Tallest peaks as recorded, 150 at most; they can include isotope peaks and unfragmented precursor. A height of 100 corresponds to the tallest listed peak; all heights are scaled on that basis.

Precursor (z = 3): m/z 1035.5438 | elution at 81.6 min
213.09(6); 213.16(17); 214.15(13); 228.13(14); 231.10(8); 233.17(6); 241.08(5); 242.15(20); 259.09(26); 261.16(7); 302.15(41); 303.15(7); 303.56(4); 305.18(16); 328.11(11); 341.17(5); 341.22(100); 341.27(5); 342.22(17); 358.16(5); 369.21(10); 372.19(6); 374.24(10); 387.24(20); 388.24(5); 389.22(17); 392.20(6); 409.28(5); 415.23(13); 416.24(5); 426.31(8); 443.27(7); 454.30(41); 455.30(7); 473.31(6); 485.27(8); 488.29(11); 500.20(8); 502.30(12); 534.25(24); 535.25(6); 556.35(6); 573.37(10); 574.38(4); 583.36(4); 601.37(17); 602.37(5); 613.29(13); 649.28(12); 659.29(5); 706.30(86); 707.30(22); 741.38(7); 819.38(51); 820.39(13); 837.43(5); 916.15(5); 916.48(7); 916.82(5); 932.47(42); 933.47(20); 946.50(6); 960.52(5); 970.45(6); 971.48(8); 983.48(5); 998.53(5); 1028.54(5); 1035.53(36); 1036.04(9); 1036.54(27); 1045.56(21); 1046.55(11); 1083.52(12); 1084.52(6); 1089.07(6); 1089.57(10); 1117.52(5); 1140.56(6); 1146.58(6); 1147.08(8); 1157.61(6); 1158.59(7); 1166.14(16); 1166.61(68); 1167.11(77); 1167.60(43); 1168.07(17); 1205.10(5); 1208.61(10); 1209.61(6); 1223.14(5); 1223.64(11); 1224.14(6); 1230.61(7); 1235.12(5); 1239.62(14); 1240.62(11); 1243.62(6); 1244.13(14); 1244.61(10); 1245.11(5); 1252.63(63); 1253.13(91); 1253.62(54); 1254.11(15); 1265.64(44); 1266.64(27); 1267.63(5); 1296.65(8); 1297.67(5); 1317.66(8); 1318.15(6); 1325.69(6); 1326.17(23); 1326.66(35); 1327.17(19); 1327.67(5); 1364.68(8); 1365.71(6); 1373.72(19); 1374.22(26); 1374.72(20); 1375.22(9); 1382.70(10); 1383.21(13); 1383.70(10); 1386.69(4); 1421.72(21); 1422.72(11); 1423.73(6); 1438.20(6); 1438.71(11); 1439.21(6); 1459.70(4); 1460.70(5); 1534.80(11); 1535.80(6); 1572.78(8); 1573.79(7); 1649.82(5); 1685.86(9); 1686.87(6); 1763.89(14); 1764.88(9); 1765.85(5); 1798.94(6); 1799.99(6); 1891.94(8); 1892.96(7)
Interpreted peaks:
305.18: y_3
534.25: y_5
649.28: y_6
706.30: y_7
819.38: y_8
932.47: y_9
1045.56: y_10
1208.61: y_11
1265.64: y_12
1421.72: y_14
1534.80: y_15
1649.82: y_16
1763.89: y_17
1891.94: y_18
946.50: y_18^2
1089.07: y_21^2
1146.58: y_22^2
1252.63: y_24^2
1326.17: y_25^2
1382.70: y_26^2
213.16: b_2
341.22: b_3
454.30: b_4
601.37: b_5
1243.62: y_24-H2O^2
1244.13: y_24-NH3^2
1317.66: y_25-NH3^2
1373.72: y_26-H2O^2
1438.20: y_27-NH3^2
583.36: b_5-H2O
1083.52: b_10-NH3
426.31: a_4
573.37: a_5
213.09: int PD
214.15: int QL-CO
228.13: int VQ
233.17: int LF-CO
242.15: int QL
261.16: int LF
328.11: int PDD
389.22: int QLF
488.29: int VQLF
500.20: int PDDTA
342.22: b_3 13C
455.30: b_4 13C
535.25: y_5 13C
574.38: a_5 13C
602.37: b_5 13C
707.30: y_7 13C
820.39: y_8 13C
933.47: y_9 13C
1084.52: b_10-NH3 13C
1089.57: y_21^2 13C
1147.08: y_22^2 13C
1209.61: y_11 13C
1253.13: y_24^2 13C
1253.62: y_24^2 13C2
1266.64: y_12 13C
1318.15: y_25-NH3^2 13C
1374.22: y_26-H2O^2 13C
1374.72: y_26-H2O^2 13C2
1375.22: y_26-H2O^2 13C3
1383.21: y_26^2 13C
1422.72: y_14 13C
1423.73: y_14 13C2
1438.71: y_27-NH3^2 13C
1439.21: y_27-NH3^2 13C2
1535.80: y_15 13C
1764.88: y_17 13C
Peptide call: LVQLFPDDTALKNDLGVGYLLIGDNDSAK (99%)
Modifications: none
Elemental formula: C139H222N34O46
Monoisotopic mass: 3103.6077 Da
Matched intensity: 58%

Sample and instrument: Species sampled: Bos taurus. Sample conditions: strain: German Holstein; material: kidney cortex and medulla; medium: total mixed ration, 15% crude protein. Digest: trypsin. The data come from Q Exactive HF.